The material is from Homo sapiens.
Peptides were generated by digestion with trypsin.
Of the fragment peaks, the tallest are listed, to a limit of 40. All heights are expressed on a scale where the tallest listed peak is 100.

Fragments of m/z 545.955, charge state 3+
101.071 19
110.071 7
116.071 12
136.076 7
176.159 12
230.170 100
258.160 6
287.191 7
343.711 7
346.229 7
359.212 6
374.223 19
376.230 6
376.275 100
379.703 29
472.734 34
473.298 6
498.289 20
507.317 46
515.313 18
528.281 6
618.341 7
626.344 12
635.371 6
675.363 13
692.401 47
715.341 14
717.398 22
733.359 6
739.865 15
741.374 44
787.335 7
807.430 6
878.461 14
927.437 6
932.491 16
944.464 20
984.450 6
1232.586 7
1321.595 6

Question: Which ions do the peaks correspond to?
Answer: 230.170 -> whole tag, 376.275 -> y1+, 692.401 -> y4+, 507.317 -> y2+, 741.374 -> b4-NH3+, 472.734 -> b6++, 379.703 -> b4++, 498.289 -> b2-NH3+, 944.464 -> b6+, 101.071 -> Imm-Q, 515.313 -> b2+, 878.461 -> y6+, 675.363 -> y4-NH3+, 626.344 -> b3-NH3+, 618.341 -> y3-NH3+, 635.371 -> y3+, 984.450 -> b7-NH3+, 807.430 -> y5+, 258.160 -> b2++, 359.212 -> b1+, 927.437 -> b6-NH3+

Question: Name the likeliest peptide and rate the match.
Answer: [TMT6plex]-ERQDADGQMK[TMT6plex]
P(correct): 99%
Not ruled out: none found

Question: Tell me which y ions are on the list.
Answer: y1, y2, y3, y4, y5 and y6.

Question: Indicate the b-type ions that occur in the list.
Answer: b1, b2, b4 and b6.

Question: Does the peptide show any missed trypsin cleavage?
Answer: 1 skipped, after R2.

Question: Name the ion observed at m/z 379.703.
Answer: m/z 379.703, ion b4++, the first 4 residues (ERQD), charge 2+.